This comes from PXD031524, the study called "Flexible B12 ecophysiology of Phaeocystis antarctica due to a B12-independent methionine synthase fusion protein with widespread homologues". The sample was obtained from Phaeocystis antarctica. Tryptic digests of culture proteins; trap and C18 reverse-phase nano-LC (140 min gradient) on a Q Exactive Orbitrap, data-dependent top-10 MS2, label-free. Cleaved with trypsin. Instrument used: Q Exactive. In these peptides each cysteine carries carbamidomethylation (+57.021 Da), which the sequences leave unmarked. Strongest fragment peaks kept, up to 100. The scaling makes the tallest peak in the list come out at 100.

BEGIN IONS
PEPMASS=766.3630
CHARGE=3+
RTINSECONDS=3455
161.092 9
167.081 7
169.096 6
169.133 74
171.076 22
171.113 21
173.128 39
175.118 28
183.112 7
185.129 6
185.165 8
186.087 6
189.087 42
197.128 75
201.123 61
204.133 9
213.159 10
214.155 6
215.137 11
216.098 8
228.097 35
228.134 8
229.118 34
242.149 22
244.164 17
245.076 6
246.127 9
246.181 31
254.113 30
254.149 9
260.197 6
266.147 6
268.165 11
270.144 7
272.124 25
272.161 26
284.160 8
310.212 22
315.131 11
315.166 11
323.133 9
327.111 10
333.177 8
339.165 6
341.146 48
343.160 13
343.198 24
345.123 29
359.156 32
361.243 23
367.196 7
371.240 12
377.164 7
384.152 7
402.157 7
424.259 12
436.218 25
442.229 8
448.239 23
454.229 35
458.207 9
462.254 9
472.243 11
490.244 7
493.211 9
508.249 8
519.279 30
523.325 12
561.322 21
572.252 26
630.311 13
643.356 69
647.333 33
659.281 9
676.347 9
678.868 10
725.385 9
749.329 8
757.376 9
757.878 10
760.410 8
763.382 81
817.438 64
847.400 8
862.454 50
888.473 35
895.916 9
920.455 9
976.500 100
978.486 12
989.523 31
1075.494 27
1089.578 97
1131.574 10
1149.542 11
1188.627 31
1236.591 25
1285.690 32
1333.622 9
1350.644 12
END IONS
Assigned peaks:
161.092	a2
171.076	b2-H2O
189.087	b2
242.149	int(AGI)
246.181	y2
272.124	b3-H2O
315.166	y6-H2O^2
327.111	int(PSC-H2O)
343.198	y3-H2O
345.123	int(PSC)
359.156	b4-H2O
377.164	b4
448.239	y4
458.207	int(LPSC)
462.254	a5
472.243	b5-H2O
490.244	b5
519.279	y5
572.252	int(PSCLN)
630.311	y6-NH3
647.333	y6
659.281	int(PSCLNS)
760.410	y7
817.438	y8
888.473	y9
895.916	y17-NH3^2
989.523	y10
1149.542	y11
1236.591	y12
1333.622	y13-NH3
1350.644	y13
Peptide matches:
* STTSLPSCLNSCTAGIQASDVK: 0.99
Mods: only the fixed ones | Elemental formula: C92H157N27O37S2 | Calculated mass: 2296.0675 Da | Matched intensity: 30% | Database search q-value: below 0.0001 | Precursor neutral mass: 2296.067 Da | Order not fixed by the main ion series: S1-T2, T3-S4, P6-L9, S19-D20, V21-K22
Another precursor seems to contribute: SSAPVLNVSDAETLK (2+, m/z 765.90): y2 260.197, b4 343.160, y3 361.243, b5 442.229, y5 561.322, y6 676.347, y7 763.382, y8 862.454, y10 1089.578, y12 1285.690